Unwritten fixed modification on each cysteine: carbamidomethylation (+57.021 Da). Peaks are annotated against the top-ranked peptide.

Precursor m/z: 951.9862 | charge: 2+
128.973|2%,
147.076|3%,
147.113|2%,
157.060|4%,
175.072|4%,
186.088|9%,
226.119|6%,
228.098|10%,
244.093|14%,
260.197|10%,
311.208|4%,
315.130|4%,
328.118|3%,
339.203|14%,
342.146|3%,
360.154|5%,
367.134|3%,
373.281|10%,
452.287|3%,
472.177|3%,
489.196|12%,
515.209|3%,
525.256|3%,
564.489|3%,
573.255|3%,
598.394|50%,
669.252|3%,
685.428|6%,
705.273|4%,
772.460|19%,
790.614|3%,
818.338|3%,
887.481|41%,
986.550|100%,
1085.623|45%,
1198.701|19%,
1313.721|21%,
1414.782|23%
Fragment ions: 147.113 = y1 +K; 260.197 = y2 +L; 373.281 = y3 +I; 598.394 = y5 +PQ; 685.428 = y6 +S; 772.460 = y7 +S; 887.481 = y8 +D; 986.550 = y9 +V; 1085.623 = y10 +V; 1198.701 = y11 +L; 1313.721 = y12 +D; 1414.782 = y13 +T; 175.072 = b2 +SS; 360.154 = b4 +AN; 489.196 = b5 +E; 705.273 = b7 +TD; 818.338 = b8 +L; 157.060 = b2-H2O; 228.098 = b3-H2O; 342.146 = b4-H2O; 147.076 = a2; 186.088 = int AN; 226.119 = int PQ; 244.093 = int NE; 315.130 = int ANE; 339.203 = int PQI; 452.287 = int PQIL
Proposed sequence: SSANETDLVVDSSPQILK [very strong]
Chemical formula: C80H135N21O32 | Calculated mass: 1901.9582 Da | Intensity explained: 93% | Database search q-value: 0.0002 | Source protein: Protein ABHD18 (LOC113502966, A0A7E5WIK8) | Residues: 427-444 | Organism: Trichoplusia ni | Neutral mass: 1901.958 Da | Order not fixed by the main ion series: A3-N4, P14-Q15

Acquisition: Species in the dataset: Spodoptera frugiperda and Trichoplusia ni. Sample conditions: strain: High Five; material: cells; extract: tryptic peptides, high pH reversed-phase prefractionated; method: MaxQuant Andromeda peak list, HCD FTMS. Digested with trypsin. Peaks come from MaxQuant's processed lists, in which most multiply charged fragments are given as 1+.